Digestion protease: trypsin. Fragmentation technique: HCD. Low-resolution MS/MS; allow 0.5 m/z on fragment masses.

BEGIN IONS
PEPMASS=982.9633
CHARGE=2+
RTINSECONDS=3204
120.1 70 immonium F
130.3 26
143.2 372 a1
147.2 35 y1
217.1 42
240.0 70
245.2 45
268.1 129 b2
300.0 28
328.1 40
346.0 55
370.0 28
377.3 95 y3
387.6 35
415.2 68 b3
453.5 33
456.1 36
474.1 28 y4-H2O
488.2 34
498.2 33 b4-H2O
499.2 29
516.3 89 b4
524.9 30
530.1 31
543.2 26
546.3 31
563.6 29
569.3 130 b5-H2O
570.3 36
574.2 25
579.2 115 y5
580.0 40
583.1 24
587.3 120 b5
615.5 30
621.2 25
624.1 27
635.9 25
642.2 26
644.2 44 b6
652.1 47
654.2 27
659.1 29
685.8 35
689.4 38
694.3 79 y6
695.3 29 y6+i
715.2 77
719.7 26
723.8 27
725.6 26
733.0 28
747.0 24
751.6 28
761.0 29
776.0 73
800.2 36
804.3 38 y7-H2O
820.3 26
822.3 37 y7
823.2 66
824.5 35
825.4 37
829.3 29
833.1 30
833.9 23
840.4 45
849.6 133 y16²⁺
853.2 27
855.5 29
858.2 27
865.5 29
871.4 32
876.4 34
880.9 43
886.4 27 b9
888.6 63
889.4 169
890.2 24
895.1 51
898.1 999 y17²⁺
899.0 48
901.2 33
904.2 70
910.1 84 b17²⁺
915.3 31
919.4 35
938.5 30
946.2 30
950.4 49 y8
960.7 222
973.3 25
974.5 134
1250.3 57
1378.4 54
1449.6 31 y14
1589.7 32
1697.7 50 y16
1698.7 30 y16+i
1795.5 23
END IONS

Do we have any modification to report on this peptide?
Yes, this peptide has carbamidomethylation on the N-terminus.

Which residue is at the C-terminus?
K, that is, lysine.

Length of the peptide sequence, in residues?
The peptide is 18 residues long.

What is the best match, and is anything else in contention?
(cam)-LPFTAGANGEQKDSDTEK (85%) / something unlisted (15%)

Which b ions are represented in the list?
b2, b3, b4, b5, b6, b9 and b17.